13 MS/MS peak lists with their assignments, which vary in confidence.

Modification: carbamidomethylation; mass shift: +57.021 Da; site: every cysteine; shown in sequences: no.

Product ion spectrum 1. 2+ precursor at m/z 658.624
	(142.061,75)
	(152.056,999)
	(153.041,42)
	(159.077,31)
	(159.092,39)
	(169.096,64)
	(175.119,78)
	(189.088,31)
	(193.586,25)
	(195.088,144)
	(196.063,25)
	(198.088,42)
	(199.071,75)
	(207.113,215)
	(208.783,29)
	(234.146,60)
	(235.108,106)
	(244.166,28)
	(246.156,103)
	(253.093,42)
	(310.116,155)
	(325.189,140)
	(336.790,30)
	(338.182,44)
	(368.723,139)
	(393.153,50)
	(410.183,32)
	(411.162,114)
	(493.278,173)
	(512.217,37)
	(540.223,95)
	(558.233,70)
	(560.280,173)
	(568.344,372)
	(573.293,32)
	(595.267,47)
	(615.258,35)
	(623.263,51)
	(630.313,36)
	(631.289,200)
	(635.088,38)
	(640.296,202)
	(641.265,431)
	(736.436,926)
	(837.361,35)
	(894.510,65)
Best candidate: none found

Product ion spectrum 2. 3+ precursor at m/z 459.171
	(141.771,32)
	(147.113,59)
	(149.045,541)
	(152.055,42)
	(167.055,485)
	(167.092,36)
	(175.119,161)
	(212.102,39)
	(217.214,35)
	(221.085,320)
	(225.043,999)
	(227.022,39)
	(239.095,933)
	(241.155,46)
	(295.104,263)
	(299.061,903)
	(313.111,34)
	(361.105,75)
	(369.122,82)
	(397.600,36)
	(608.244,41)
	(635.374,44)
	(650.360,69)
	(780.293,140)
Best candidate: unknown

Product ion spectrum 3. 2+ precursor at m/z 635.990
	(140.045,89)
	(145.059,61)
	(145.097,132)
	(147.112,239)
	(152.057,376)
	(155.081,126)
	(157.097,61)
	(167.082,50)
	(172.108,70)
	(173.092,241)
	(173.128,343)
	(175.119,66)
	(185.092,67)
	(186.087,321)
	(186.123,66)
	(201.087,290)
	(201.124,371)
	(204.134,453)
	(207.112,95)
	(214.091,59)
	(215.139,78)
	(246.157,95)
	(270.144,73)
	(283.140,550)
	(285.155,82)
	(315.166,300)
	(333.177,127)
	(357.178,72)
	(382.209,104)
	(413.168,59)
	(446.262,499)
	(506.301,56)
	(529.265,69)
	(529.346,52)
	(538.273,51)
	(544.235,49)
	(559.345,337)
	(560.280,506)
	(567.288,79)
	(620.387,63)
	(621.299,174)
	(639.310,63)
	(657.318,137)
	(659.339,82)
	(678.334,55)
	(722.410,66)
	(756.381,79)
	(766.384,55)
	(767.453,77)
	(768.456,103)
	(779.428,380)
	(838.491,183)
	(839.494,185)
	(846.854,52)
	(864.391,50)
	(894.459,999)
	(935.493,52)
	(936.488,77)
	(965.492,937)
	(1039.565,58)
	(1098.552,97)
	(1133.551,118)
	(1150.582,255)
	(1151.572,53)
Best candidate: unidentified

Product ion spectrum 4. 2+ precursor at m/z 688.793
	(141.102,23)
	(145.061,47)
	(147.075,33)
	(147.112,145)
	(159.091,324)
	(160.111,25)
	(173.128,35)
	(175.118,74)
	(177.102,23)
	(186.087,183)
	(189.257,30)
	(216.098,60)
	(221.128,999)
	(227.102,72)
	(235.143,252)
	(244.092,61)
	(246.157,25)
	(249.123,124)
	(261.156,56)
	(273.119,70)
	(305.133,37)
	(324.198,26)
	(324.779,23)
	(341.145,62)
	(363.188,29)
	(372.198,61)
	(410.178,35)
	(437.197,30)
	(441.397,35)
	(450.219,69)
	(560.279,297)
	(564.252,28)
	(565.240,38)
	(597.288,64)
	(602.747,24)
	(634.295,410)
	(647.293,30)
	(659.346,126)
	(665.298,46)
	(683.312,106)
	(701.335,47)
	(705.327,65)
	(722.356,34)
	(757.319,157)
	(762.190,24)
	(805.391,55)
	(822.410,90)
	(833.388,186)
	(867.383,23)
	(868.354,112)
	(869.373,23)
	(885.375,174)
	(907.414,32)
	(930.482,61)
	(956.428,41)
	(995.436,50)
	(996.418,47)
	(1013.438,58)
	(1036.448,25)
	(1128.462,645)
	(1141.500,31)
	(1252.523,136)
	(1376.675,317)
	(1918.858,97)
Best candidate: not identified

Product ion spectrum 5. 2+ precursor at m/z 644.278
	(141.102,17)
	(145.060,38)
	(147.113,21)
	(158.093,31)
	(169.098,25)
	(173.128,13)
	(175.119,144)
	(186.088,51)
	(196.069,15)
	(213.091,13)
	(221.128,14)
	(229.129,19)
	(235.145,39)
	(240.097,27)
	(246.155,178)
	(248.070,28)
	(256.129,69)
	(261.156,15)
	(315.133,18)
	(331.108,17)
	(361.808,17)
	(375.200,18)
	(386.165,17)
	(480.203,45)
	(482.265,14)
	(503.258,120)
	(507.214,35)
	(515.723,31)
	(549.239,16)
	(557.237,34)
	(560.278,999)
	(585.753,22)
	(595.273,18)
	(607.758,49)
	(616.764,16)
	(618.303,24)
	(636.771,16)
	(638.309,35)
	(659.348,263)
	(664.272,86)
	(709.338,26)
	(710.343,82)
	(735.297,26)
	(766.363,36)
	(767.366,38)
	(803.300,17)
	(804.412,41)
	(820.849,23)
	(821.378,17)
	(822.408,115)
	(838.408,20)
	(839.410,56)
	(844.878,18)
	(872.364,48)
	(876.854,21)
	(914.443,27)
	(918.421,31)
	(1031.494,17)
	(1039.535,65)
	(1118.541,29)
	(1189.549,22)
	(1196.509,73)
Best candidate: none found

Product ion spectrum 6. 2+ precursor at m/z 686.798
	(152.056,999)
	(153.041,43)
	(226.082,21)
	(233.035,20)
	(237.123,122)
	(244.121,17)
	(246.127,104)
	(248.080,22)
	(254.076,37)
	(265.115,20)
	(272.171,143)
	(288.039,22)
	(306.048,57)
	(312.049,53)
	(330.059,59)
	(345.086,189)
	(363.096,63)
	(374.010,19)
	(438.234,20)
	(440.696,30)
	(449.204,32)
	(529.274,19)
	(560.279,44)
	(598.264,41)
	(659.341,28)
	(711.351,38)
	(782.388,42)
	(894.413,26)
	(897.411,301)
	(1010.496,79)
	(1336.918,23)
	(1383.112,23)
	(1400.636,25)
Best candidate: M[Oxidation]SGPSDLMSEFR, probability 0.30
Fragment ions:
	(152.056,999) unassigned
	(153.041,43) unassigned
	(226.082,21) unassigned
	(233.035,20) unassigned
	(237.123,122) unassigned
	(244.121,17) unassigned
	(246.127,104) unassigned
	(248.080,22) unassigned
	(254.076,37) unassigned
	(265.115,20) unassigned
	(272.171,143) unassigned
	(288.039,22) unassigned
	(306.048,57) unassigned
	(312.049,53) unassigned
	(330.059,59) unassigned
	(345.086,189) unassigned
	(363.096,63) unassigned
	(374.010,19) unassigned
	(438.234,20) unassigned
	(440.696,30) y7-NH3++
	(449.204,32) y7++
	(529.274,19) unassigned
	(560.279,44) unassigned
	(598.264,41) unassigned
	(659.341,28) unassigned
	(711.351,38) unassigned
	(782.388,42) y6
	(894.413,26) unassigned
	(897.411,301) y7
	(1010.496,79) unassigned
	(1336.918,23) unassigned
	(1383.112,23) unassigned
	(1400.636,25) unassigned

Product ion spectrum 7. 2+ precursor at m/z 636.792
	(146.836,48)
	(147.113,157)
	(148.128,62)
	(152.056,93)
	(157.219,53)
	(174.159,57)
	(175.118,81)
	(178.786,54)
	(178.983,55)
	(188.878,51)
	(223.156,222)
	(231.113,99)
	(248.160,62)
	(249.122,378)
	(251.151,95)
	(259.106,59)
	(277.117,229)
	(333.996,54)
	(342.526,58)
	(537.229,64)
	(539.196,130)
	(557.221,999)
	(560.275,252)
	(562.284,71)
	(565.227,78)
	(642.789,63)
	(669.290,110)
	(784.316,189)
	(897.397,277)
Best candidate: not identified

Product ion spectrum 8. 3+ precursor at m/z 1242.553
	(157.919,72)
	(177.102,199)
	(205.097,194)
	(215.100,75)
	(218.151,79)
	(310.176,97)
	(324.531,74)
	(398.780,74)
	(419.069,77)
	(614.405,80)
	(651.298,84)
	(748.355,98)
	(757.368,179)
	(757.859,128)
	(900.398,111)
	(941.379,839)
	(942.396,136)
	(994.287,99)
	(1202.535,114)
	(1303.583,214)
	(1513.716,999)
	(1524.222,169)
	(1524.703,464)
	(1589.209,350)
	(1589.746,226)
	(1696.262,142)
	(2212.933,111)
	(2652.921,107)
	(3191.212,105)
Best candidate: GFMDVESSDVENRPEYEDLPLTSSQSSETWYK, probability 0.60
Fragment ions:
	(157.919,72) unassigned
	(177.102,199) a2
	(205.097,194) b2
	(215.100,75) unassigned
	(218.151,79) unassigned
	(310.176,97) y2
	(324.531,74) unassigned
	(398.780,74) unassigned
	(419.069,77) unassigned
	(614.405,80) unassigned
	(651.298,84) unassigned
	(748.355,98) y13-H2O++
	(757.368,179) y13++
	(757.859,128) unassigned
	(900.398,111) unassigned
	(941.379,839) unassigned
	(942.396,136) unassigned
	(994.287,99) unassigned
	(1202.535,114) y10
	(1303.583,214) y11
	(1513.716,999) y13
	(1524.222,169) unassigned
	(1524.703,464) unassigned
	(1589.209,350) unassigned
	(1589.746,226) unassigned
	(1696.262,142) unassigned
	(2212.933,111) b19
	(2652.921,107) unassigned
	(3191.212,105) unassigned

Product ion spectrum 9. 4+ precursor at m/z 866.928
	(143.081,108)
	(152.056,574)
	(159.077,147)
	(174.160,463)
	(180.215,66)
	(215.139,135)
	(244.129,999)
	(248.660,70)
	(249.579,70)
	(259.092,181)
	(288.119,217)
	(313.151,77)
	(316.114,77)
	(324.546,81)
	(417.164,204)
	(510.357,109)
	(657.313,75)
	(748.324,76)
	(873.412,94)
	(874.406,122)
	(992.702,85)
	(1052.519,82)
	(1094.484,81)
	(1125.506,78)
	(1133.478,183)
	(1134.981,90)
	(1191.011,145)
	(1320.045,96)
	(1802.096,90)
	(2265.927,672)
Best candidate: AQQSQSSGVPGTNTTTQGATVPSAGVPAGVAPGGTTPQ, probability 0.60
Fragment ions:
	(143.081,108) unassigned
	(152.056,574) unassigned
	(159.077,147) unassigned
	(174.160,463) unassigned
	(180.215,66) unassigned
	(215.139,135) unassigned
	(244.129,999) y2
	(248.660,70) unassigned
	(249.579,70) unassigned
	(259.092,181) unassigned
	(288.119,217) unassigned
	(313.151,77) PSAG internal
	(316.114,77) unassigned
	(324.546,81) unassigned
	(417.164,204) unassigned
	(510.357,109) unassigned
	(657.313,75) y7
	(748.324,76) unassigned
	(873.412,94) b9
	(874.406,122) unassigned
	(992.702,85) unassigned
	(1052.519,82) y12
	(1094.484,81) unassigned
	(1125.506,78) unassigned
	(1133.478,183) unassigned
	(1134.981,90) unassigned
	(1191.011,145) unassigned
	(1320.045,96) unassigned
	(1802.096,90) unassigned
	(2265.927,672) unassigned

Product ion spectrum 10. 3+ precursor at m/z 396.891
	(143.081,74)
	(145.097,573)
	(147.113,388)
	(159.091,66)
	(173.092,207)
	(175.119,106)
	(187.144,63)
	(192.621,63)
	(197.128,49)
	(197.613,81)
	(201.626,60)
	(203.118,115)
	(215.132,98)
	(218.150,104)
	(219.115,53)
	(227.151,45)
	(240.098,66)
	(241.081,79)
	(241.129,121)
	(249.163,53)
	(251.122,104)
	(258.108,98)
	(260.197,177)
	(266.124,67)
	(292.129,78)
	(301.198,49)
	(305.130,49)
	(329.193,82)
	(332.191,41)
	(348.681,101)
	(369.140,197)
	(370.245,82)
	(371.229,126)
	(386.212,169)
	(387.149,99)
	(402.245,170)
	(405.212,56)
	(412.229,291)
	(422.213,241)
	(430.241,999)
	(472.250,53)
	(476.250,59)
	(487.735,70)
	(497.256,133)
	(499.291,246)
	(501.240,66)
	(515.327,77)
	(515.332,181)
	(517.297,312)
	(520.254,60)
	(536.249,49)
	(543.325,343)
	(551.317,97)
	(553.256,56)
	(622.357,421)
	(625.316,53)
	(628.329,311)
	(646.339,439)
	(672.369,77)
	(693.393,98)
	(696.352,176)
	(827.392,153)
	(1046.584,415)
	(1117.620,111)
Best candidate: TRATLEEQIK, probability 0.98
Fragment ions:
	(143.081,74) unassigned
	(145.097,573) AT-CO internal
	(147.113,388) y1
	(159.091,66) unassigned
	(173.092,207) AT internal
	(175.119,106) unassigned
	(187.144,63) unassigned
	(192.621,63) unassigned
	(197.128,49) unassigned
	(197.613,81) unassigned
	(201.626,60) unassigned
	(203.118,115) unassigned
	(215.132,98) unassigned
	(218.150,104) unassigned
	(219.115,53) unassigned
	(227.151,45) unassigned
	(240.098,66) EQ-H2O internal
	(241.081,79) unassigned
	(241.129,121) b2-NH3
	(249.163,53) unassigned
	(251.122,104) unassigned
	(258.108,98) EQ internal
	(260.197,177) y2
	(266.124,67) unassigned
	(292.129,78) unassigned
	(301.198,49) a3
	(305.130,49) unassigned
	(329.193,82) b3
	(332.191,41) unassigned
	(348.681,101) unassigned
	(369.140,197) EEQ-H2O internal
	(370.245,82) y3-H2O
	(371.229,126) y3-NH3
	(386.212,169) unassigned
	(387.149,99) EEQ internal
	(402.245,170) a4
	(405.212,56) unassigned
	(412.229,291) b4-H2O
	(422.213,241) unassigned
	(430.241,999) b4
	(472.250,53) unassigned
	(476.250,59) unassigned
	(487.735,70) unassigned
	(497.256,133) unassigned
	(499.291,246) y4-H2O
	(501.240,66) unassigned
	(515.327,77) unassigned
	(515.332,181) a5
	(517.297,312) y4
	(520.254,60) unassigned
	(536.249,49) unassigned
	(543.325,343) b5
	(551.317,97) unassigned
	(553.256,56) unassigned
	(622.357,421) unassigned
	(625.316,53) unassigned
	(628.329,311) y5-H2O
	(646.339,439) y5
	(672.369,77) b6
	(693.393,98) unassigned
	(696.352,176) unassigned
	(827.392,153) unassigned
	(1046.584,415) unassigned
	(1117.620,111) unassigned

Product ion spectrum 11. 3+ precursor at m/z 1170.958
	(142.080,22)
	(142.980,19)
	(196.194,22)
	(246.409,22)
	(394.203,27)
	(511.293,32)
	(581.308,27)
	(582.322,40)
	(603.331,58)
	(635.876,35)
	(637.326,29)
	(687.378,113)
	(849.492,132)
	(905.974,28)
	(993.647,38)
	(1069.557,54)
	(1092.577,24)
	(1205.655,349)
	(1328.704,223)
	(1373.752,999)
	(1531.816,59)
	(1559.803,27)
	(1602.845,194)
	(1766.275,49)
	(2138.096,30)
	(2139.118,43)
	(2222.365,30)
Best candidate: GPAPAAATPARPAAQPGNVNVAGTPAPTGTPAVAPAAPR, probability 0.60
Fragment ions:
	(142.080,22) unassigned
	(142.980,19) unassigned
	(196.194,22) unassigned
	(246.409,22) unassigned
	(394.203,27) b5
	(511.293,32) y5
	(581.308,27) unassigned
	(582.322,40) y6
	(603.331,58) y13++
	(635.876,35) unassigned
	(637.326,29) b8
	(687.378,113) y15++
	(849.492,132) y9
	(905.974,28) unassigned
	(993.647,38) unassigned
	(1069.557,54) b24++
	(1092.577,24) unassigned
	(1205.655,349) y13
	(1328.704,223) b15
	(1373.752,999) y15
	(1531.816,59) y17
	(1559.803,27) unassigned
	(1602.845,194) y18
	(1766.275,49) unassigned
	(2138.096,30) b24
	(2139.118,43) unassigned
	(2222.365,30) unassigned

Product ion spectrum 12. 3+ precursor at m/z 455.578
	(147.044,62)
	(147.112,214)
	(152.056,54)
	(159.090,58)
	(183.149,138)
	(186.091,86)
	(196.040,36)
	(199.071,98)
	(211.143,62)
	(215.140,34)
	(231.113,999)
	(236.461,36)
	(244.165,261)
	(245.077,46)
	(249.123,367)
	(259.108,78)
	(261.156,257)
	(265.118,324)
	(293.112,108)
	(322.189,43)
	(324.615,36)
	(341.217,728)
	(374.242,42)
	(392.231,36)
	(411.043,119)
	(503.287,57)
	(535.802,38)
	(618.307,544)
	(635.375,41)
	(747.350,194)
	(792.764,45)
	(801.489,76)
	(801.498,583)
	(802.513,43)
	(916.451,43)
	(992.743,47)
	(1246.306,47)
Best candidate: LFISWTNENIK, probability 0.45; EFESAPIHLPPK, probability 0.20
Fragment ions under the best match:
	(147.044,62) unassigned
	(147.112,214) y1
	(152.056,54) unassigned
	(159.090,58) immonium W
	(183.149,138) unassigned
	(186.091,86) unassigned
	(196.040,36) unassigned
	(199.071,98) unassigned
	(211.143,62) unassigned
	(215.140,34) unassigned
	(231.113,999) unassigned
	(236.461,36) unassigned
	(244.165,261) unassigned
	(245.077,46) unassigned
	(249.123,367) unassigned
	(259.108,78) unassigned
	(261.156,257) b2
	(265.118,324) unassigned
	(293.112,108) unassigned
	(322.189,43) unassigned
	(324.615,36) unassigned
	(341.217,728) unassigned
	(374.242,42) b3
	(392.231,36) unassigned
	(411.043,119) unassigned
	(503.287,57) y4
	(535.802,38) unassigned
	(618.307,544) unassigned
	(635.375,41) unassigned
	(747.350,194) unassigned
	(792.764,45) unassigned
	(801.489,76) unassigned
	(801.498,583) unassigned
	(802.513,43) unassigned
	(916.451,43) unassigned
	(992.743,47) unassigned
	(1246.306,47) unassigned

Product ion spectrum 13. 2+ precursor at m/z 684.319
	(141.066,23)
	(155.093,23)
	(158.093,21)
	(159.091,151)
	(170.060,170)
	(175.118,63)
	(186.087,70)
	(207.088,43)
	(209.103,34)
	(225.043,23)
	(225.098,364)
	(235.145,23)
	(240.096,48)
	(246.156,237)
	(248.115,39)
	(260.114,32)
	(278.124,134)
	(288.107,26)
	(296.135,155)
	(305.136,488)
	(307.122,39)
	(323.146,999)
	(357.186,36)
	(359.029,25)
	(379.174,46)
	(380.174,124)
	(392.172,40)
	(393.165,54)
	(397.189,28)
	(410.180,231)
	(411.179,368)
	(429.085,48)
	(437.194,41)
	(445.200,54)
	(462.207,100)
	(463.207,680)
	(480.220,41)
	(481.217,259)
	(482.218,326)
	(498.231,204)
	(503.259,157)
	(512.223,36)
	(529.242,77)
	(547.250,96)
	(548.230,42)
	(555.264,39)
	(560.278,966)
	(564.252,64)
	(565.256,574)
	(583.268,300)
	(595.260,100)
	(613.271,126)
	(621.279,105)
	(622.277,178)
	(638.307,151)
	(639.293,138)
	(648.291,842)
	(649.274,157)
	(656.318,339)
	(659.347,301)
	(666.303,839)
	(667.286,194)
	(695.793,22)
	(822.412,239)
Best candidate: unidentified

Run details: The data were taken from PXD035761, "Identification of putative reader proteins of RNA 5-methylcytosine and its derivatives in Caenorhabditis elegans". Sampled organism(s): Caenorhabditis elegans. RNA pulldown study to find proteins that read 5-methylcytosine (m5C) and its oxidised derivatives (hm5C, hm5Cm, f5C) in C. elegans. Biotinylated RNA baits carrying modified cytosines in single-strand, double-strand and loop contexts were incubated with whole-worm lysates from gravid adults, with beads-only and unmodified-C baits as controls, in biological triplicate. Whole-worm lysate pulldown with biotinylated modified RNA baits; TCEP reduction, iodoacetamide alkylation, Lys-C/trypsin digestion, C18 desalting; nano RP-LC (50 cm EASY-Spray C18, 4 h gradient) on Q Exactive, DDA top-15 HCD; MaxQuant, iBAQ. The protein sample was treated with trypsin for digestion. The peptides were measured on Q Exactive. Charge deconvolution was applied to those fragments whose charge was readable.